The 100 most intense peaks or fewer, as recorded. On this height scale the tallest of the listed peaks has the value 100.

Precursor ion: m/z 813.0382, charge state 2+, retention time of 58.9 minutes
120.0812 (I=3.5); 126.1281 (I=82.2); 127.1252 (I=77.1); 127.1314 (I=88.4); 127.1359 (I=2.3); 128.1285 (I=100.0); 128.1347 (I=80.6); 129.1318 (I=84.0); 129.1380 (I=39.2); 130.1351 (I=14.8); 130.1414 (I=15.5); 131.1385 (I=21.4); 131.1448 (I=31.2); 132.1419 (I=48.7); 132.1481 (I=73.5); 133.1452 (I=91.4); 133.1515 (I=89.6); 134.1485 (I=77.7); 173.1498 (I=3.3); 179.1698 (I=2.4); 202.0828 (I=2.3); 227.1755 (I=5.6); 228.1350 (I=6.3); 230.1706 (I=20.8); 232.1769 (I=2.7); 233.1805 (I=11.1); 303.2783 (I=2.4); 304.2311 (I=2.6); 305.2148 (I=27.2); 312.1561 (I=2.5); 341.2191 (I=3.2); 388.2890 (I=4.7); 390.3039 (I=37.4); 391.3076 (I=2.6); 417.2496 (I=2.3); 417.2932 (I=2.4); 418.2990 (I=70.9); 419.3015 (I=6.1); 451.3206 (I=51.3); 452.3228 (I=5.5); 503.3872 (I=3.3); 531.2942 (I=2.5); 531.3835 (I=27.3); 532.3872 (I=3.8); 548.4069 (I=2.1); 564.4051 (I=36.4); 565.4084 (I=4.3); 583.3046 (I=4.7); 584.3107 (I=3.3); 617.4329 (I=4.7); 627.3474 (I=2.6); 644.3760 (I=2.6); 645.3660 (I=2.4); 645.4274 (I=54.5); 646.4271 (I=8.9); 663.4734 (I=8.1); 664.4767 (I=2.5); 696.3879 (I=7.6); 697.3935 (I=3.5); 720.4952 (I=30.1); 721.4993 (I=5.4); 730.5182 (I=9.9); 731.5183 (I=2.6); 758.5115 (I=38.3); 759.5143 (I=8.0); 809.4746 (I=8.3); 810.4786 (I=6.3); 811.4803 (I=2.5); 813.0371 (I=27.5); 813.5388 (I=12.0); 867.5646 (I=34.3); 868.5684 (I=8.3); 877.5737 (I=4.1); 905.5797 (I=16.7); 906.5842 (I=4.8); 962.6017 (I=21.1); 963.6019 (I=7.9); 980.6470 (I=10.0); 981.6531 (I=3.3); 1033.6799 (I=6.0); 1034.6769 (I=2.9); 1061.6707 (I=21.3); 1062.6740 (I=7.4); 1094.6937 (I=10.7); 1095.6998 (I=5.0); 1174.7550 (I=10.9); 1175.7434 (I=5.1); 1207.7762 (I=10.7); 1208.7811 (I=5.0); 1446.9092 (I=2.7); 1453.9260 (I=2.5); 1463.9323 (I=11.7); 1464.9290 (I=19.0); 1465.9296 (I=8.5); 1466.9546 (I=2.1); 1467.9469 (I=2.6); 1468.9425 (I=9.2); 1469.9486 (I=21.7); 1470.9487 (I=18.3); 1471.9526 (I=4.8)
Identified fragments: 451.3206 y1 | 564.4051 y2 | 663.4734 y3 | 720.4952 y4 | 867.5646 y5 | 980.6470 y6 | 1094.6937 y7 | 1207.7762 y8 | 418.2990 b1 | 531.3835 b2 | 645.4274 b3 | 758.5115 b4 | 905.5797 b5 | 962.6017 b6 | 1061.6707 b7 | 1174.7550 b8 | 390.3039 a1 | 503.3872 a2 | 617.4329 a3 | 730.5182 a4 | 1033.6799 a7 | 813.0371 precursor 2+ | 228.1350 internal LN | 341.2191 internal LNI | 417.2496 internal IFGV | 120.0812 imm. F | 305.2148 cleaved tag | 126.1281 reporter | 127.1252 reporter | 127.1314 reporter | 127.1359 reporter | 128.1285 reporter | 128.1347 reporter | 129.1318 reporter | 129.1380 reporter | 130.1351 reporter | 130.1414 reporter | 131.1385 reporter | 131.1448 reporter | 132.1419 reporter | 132.1481 reporter | 133.1452 reporter | 133.1515 reporter | 134.1485 reporter | 391.3076 a1 isotope | 419.3015 b1 isotope | 452.3228 y1 isotope | 532.3872 b2 isotope | 565.4084 y2 isotope | 646.4271 b3 isotope | 664.4767 y3 isotope | 721.4993 y4 isotope | 731.5183 a4 isotope | 759.5143 b4 isotope | 813.5388 precursor 2+ isotope | 868.5684 y5 isotope | 906.5842 b5 isotope | 963.6019 b6 isotope | 981.6531 y6 isotope | 1034.6769 a7 isotope | 1062.6740 b7 isotope | 1095.6998 y7 isotope | 1208.7811 y8 isotope
Best match: (tmtpro)-ILNIFGVIK(tmtpro) (99%)
Intensity explained: 88%
Protein: Transferrin receptor protein 1 (TFRC, P02786)
Stretches of unproven order: none

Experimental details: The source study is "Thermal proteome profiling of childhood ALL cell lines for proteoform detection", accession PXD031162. The specimen is from Homo sapiens. The proteins underwent trypsin digestion. Instrument and fragmentation method: Q Exactive HF, HCD.